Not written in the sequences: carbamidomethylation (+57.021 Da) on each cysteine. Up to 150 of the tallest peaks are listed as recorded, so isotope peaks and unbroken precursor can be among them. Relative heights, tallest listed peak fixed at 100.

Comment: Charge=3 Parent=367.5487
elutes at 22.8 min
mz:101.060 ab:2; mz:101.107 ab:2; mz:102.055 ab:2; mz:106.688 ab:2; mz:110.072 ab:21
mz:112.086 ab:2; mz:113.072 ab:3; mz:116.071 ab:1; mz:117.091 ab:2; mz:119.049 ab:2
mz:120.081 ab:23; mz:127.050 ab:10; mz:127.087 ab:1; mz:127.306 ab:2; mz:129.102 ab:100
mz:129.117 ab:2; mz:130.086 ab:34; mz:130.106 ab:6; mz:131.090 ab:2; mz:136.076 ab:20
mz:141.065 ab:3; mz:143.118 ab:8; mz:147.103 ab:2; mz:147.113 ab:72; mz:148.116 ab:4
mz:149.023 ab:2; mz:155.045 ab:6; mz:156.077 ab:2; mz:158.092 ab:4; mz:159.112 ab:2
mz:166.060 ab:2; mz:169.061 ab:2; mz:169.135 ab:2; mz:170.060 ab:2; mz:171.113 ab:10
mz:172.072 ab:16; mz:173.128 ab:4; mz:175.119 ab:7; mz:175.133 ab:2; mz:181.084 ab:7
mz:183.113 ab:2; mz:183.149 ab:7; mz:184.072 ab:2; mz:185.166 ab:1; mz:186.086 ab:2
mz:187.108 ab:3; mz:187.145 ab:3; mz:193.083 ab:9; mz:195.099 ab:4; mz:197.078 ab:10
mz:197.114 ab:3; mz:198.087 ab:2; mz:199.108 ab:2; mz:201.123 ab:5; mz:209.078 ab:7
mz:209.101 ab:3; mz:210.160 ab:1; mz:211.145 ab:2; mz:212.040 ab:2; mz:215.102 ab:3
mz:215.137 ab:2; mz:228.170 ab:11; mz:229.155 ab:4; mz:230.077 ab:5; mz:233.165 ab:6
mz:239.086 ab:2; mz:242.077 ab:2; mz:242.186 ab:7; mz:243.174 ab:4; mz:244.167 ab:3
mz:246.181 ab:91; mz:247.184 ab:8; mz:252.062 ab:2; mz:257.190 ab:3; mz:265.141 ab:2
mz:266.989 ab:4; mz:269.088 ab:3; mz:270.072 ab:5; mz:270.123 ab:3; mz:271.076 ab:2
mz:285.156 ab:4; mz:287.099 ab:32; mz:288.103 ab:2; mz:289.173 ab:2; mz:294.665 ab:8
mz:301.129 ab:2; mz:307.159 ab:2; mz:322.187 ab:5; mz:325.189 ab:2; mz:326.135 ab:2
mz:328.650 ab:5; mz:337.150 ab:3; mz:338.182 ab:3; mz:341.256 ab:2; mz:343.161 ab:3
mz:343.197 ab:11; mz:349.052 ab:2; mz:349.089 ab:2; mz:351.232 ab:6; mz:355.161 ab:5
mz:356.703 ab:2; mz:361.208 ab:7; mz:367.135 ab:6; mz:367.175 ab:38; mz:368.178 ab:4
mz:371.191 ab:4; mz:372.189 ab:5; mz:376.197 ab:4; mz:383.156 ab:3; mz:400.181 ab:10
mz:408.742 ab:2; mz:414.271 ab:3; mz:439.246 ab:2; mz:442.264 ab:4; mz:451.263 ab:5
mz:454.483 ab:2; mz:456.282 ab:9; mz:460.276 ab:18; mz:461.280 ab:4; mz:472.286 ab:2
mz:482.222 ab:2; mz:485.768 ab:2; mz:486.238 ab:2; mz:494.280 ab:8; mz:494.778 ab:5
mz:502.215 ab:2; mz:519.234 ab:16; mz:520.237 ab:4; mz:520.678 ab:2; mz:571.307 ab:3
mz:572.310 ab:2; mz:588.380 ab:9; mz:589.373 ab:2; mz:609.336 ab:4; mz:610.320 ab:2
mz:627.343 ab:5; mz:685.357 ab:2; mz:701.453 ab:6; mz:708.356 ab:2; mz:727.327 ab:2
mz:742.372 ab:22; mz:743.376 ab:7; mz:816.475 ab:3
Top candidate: LGNDLKVDVK
Est. probability: 0.99
Modified residues: none; Explained intensity: 51%; Bonds covered: 8 of 9; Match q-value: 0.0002; Protein match: Complement C3 (LOC106569365, A0A1S3LZ12); Protein positions: 1560-1569; Taxon: Salmo salar
Interpreted peaks: 129.102: y1-H2O; 246.181: y2; 147.113: y1; 130.086: y1-NH3; 287.099: GND internal; 460.276: y4; 228.170: y2-H2O; 343.197: y3-H2O; 400.181: b4; 171.113: b2; 456.282: DLKV internal; 494.280: y9++; 247.184: y2 isotope; 143.118: a2; 361.208: y3; 351.232: y6++; 701.453: y6; 130.106: y1-H2O isotope; 372.189: a4; 494.778: y9++ isotope; 148.116: y1 isotope; 285.156: b3; 229.155: y2-NH3; 442.264: y4-H2O; 461.280: y4 isotope; 383.156: b4-NH3; 816.475: y7; 343.161: NDL internal; 288.103: GND internal isotope; 485.768: y9-NH3++; 408.742: y7++; 131.090: y1-NH3 isotope; 101.107: immonium K; 341.256: LKV internal

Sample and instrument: The sample was obtained from Salmo salar. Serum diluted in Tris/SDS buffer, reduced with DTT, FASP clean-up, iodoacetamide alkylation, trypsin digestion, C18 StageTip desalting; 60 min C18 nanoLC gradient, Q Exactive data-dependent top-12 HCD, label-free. Proteolysis: trypsin. Note that the data were acquired on Q Exactive with HCD fragmentation.